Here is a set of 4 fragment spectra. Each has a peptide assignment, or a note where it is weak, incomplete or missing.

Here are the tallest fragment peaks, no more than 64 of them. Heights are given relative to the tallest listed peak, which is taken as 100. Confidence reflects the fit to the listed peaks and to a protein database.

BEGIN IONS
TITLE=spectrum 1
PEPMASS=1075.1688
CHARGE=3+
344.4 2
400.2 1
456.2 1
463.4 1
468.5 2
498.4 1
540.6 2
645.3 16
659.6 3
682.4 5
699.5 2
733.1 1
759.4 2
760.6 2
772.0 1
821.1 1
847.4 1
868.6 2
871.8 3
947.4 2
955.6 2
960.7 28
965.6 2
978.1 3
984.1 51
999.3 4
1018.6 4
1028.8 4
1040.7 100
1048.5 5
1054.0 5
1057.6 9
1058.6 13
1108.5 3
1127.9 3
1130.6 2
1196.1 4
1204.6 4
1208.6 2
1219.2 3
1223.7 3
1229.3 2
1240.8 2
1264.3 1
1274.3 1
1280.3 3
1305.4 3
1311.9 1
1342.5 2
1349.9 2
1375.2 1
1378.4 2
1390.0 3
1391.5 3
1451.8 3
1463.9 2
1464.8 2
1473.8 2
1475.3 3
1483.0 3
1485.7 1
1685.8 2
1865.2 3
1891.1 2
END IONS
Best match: no reliable match
Neutral mass: 3222.485 Da

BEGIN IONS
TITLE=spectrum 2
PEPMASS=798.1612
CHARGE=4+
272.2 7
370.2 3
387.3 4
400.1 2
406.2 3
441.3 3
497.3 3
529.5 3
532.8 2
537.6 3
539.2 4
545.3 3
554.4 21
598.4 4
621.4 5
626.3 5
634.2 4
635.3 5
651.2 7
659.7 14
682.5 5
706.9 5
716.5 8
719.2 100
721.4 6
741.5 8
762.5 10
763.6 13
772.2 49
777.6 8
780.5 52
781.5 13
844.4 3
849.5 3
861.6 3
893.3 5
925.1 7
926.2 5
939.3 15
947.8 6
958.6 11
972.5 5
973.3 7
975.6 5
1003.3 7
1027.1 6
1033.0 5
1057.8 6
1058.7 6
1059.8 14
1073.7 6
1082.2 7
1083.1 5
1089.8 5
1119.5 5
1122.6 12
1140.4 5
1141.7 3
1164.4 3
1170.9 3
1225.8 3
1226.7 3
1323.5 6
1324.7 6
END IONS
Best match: no peptide assigned
Neutral mass: 3188.616 Da

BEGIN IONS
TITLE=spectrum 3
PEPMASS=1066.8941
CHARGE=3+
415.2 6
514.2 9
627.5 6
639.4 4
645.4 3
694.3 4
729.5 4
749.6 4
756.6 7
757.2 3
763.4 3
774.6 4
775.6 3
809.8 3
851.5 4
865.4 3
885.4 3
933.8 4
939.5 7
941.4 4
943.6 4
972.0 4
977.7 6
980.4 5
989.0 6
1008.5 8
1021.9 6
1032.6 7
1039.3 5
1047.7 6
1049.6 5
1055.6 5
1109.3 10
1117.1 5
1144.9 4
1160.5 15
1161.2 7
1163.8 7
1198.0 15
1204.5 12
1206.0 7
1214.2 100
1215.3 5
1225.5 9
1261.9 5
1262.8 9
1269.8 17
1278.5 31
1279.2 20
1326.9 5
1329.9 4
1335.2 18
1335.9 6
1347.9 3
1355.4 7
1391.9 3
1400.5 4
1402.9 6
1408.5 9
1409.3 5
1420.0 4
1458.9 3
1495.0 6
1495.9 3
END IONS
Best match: GNITSGIELMRRMYGQTDAYGLTIPLVTK, favoured
Neutral mass: 3197.660 Da
Labelled peaks:
* 885.4 = b9
* 1214.2 = y21 2+
* 1269.8 = y22-H2O 2+
* 1278.5 = y22 2+
* 1335.2 = y23 2+
* 1391.9 = y13

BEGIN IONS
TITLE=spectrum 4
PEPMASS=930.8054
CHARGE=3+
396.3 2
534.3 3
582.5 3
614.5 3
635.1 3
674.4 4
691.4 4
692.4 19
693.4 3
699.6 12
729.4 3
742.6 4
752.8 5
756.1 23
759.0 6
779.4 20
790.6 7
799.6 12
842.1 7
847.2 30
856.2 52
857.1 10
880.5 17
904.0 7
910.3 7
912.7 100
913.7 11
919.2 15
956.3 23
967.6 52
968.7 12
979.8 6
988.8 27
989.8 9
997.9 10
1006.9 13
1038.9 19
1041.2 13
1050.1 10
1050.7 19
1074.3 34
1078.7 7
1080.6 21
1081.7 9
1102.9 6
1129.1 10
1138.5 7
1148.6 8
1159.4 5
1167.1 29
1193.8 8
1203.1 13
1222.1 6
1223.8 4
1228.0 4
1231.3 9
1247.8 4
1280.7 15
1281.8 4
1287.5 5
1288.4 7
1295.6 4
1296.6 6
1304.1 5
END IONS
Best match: not identified
Neutral mass: 2789.394 Da

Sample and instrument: Taxon: Staphylococcus aureus subsp. aureus str. Newman. Proteolysis: trypsin. Low-resolution MS/MS; allow 0.5 m/z on fragment masses.